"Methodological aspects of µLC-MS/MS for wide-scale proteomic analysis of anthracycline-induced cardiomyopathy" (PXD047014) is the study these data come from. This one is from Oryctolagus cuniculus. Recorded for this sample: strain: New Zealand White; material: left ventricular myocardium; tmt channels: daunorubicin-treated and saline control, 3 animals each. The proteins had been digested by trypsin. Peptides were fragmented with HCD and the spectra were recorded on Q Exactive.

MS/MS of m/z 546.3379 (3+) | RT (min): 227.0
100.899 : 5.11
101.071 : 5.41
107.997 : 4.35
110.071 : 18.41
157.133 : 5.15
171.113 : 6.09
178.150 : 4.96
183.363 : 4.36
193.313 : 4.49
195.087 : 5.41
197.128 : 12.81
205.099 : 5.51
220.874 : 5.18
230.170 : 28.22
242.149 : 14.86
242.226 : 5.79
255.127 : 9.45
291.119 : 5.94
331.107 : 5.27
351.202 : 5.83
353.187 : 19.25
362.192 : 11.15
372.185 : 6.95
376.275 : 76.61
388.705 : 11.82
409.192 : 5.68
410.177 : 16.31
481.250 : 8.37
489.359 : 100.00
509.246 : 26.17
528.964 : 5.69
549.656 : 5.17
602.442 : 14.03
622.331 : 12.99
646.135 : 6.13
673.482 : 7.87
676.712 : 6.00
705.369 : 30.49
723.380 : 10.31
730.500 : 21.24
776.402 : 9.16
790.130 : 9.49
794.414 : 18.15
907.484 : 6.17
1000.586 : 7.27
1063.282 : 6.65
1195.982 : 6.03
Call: HGNTVLTALGAILK[+229.1629] (secure, 99%)
Modified residues: a TMT 6/10/11-plex tag on K14 | Calculated mass: 1635.9875 Da | Backbone bonds with an ion: 11 of 13 | Protein: Myoglobin (MB, P02170) | Position in protein: 65-78 | Species: Oryctolagus cuniculus | Residues the ladder does not order: H1-G2, N3-T4
Interpreted peaks: 489.359 = y2, 376.275 = y1, 705.369 = b7-H2O, 230.170 = cleaved tag, 509.246 = b5, 730.500 = y5, 353.187 = b7-H2O 2+, 110.071 = imm H, 794.414 = b8, 410.177 = b4, 242.149 = ALG internal, 602.442 = y3, 622.331 = b6, 388.705 = b8-H2O 2+, 362.192 = b7 2+, 723.380 = b7, 255.127 = b5 2+, 776.402 = b8-H2O, 481.250 = a5, 673.482 = y4, 372.185 = GNTV internal, 171.113 = LG internal, 291.119 = b3-H2O, 195.087 = b2